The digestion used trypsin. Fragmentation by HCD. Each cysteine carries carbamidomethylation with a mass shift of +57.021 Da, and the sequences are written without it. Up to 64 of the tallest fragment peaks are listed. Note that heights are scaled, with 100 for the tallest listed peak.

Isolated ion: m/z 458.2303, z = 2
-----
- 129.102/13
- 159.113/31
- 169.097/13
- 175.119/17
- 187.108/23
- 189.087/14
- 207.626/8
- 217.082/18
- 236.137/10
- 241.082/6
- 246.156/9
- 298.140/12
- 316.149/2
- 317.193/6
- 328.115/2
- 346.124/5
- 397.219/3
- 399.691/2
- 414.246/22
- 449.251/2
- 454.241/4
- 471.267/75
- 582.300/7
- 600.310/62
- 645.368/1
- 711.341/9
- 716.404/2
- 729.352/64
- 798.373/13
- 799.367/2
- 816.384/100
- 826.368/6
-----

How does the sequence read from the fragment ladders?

The neutral mass is 914.446 Da for the 2+ precursor at m/z 458.2303.

y ladder from the C-terminus, baseline water + proton = 19.018:
y1 175.119: +156.101 = R
y2 246.156: +71.037 = A
y3 317.193: +71.037 = A
y4 414.246: +97.053 = P
y5 471.267: +57.021 = G
y6 600.310: +129.043 = E
y7 729.352: +129.042 = E
y8 816.384: +87.032 = S
Subtract the last y ion from the whole peptide (MH+): 99.07 = V

We read the b series from the N-terminus, starting from a proton (1.007):
b2 187.108: +186.101 = possibly S + V
b3 316.149: +129.041 = E

With a calculated mass of 914.446 Da, VSEEGPAAR is the matched peptide.

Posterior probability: 99%
Fragment ions: y1 (175.12), y2 (246.16), y3 (317.19), y4 (414.25), y4^2 (207.63), y5 (471.27), y5^2 (236.14), y6 (600.31), y7 (729.35), y8 (816.38), b2 (187.11), b3 (316.15), y4-NH3 (397.22), y5-NH3 (454.24), y6-H2O (582.30), y7-H2O (711.34), y8-H2O (798.37), y8-H2O^2 (399.69), b2-H2O (169.10), b3-H2O (298.14), a2 (159.11), int SE-CO (189.09), int SE (217.08), int SEE-H2O (328.12), int SEE (346.12)